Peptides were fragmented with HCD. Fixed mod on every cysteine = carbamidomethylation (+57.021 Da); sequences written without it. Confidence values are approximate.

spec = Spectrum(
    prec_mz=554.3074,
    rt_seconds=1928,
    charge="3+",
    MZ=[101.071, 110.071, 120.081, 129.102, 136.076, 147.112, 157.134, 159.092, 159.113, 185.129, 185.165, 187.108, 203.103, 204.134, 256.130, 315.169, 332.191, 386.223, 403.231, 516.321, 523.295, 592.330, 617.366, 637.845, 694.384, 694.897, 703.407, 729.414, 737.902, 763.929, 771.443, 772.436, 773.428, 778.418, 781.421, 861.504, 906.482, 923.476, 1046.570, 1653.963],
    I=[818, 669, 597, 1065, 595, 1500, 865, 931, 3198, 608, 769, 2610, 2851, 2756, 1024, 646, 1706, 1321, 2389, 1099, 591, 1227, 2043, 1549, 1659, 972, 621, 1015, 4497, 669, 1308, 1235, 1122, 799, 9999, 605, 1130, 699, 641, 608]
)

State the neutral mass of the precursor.
1659.900 Da, which is the difference m/z − 1.00728 multiplied by 3.

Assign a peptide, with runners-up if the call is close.
VSSLQREPFTIAQGK (very high, 99%)

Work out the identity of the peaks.
147.112 y1
204.134 y2
332.191 y3
403.231 y4
516.321 y5
617.366 y6
637.845 y11 2+
694.384 y12 2+
737.902 y13 2+
781.421 y14 2+
187.108 b2
129.102 y1-H2O
315.169 y3-NH3
256.130 b3-H2O
159.113 a2
157.134 int. IA-CO
185.129 int. IA
101.071 immonium Q
120.081 immonium F

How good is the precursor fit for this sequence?
That is an error of +3.6 ppm, since the calculated m/z is 554.3054.